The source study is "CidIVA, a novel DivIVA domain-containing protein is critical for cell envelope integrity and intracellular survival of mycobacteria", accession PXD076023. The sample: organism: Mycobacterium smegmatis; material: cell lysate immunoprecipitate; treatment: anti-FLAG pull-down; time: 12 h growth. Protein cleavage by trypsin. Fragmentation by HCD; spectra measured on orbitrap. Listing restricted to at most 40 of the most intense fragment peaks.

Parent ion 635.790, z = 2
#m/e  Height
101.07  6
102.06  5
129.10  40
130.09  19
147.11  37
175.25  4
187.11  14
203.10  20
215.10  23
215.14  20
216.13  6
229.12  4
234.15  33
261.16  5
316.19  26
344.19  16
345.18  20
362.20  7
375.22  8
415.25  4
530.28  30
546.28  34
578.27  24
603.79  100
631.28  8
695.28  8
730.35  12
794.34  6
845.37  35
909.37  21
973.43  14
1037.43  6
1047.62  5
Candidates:
1) DM(ox)RFEVDQSK | confident, 99%
Modifications: oxidation on M2
Theoretical neutral mass: 1269.5660 Da
Explained intensity: 72%
Cleavages seen: 6 of 9
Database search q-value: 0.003
Peak labels:
603.79 → prec-64(2+)
129.10 → y1-18
147.11 → y1
845.37 → b7-64
546.28 → y9-64(2+)
234.15 → y2
578.27 → y9(2+)
909.37 → b7
345.18 → y3-17
130.09 → y1-17
344.19 → y3-18
973.43 → b8-64
730.35 → b6-64
695.28 → b5
362.20 → y3
216.13 → y2-18
794.34 → b6
101.07 → Q immonium
1037.43 → b8
102.06 → E immonium